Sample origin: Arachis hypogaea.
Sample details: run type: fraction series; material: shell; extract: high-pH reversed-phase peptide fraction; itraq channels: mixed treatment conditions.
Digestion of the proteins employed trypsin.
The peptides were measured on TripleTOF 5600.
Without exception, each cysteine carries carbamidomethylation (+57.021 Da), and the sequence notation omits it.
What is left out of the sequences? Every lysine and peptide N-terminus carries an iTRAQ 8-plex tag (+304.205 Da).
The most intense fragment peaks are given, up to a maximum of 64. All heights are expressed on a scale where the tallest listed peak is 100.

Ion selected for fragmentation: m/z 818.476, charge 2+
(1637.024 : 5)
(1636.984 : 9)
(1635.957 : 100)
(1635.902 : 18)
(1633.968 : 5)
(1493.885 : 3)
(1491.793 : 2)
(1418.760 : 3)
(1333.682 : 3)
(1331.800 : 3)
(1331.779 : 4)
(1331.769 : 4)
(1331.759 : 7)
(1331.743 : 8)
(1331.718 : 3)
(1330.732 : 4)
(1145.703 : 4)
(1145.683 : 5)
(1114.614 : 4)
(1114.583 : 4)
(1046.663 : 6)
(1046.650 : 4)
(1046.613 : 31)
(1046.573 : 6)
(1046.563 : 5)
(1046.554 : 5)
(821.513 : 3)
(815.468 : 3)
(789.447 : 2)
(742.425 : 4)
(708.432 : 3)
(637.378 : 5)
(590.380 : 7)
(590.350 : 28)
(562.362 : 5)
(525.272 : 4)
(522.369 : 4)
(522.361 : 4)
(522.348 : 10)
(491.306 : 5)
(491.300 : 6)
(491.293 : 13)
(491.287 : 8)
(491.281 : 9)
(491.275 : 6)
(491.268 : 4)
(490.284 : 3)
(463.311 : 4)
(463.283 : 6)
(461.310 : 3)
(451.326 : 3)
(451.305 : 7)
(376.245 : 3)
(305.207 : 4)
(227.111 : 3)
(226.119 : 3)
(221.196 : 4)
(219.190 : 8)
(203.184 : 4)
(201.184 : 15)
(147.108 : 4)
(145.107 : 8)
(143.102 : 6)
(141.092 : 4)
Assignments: 451.33 [y1 +K], 522.36 [y2 +A], 637.38 [y3 +D], 708.43 [y4 +A], 821.51 [y5 +L], 1046.61 [y7 +PQ], 1145.68 [y8 +V], 491.29 [b1 +W], 590.35 [b2 +V], 815.47 [b4 +PQ], 1114.61 [b7 +LAD], 562.36 [a2], 1635.96 [precursor]
Assignment: WVPQLADAK
Confidence: confident
Other possibilities: none
Mods: only the fixed ones; Chemical formula: C62[13C]14H122N18[15N]2O19; Calculated mass: 1634.9606 Da; Share of listed intensity explained: 43%; Bonds covered: 7 of 8; Residues whose order the peaks leave open: P3-Q4